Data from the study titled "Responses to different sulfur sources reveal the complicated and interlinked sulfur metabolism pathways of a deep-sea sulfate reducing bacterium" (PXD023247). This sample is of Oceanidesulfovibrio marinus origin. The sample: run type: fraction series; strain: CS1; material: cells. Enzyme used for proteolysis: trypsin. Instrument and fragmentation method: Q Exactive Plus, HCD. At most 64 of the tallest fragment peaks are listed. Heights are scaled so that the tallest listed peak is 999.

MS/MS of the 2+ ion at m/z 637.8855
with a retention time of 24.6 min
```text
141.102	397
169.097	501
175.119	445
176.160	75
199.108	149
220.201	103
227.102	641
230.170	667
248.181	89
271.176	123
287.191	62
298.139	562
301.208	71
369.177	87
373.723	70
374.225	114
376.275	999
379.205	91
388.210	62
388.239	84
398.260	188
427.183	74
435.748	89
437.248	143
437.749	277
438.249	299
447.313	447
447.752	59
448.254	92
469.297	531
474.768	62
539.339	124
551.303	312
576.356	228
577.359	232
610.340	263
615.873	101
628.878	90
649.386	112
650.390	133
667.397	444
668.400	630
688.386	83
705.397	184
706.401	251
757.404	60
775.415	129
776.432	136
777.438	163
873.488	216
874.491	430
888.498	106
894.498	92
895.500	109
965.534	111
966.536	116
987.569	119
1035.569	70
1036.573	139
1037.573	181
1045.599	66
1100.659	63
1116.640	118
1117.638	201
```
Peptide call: [+229.1629]-GATTQSLVIR (0.90)
Elemental formula: C52[13C]4H100N15[15N]O17; Organism: Oceanidesulfovibrio marinus; Neutral mass: 1273.756 Da; Stretches of unproven order: A2-Q5
What each peak is: 175.119 y1, 230.170 whole tag, 271.176 y2-NH3, 287.191 b1, 628.878 precursor-H2O++, 688.386 b5, 757.404 b6-H2O, 775.415 b6, 888.498 b7, 987.569 b8, 1100.659 b9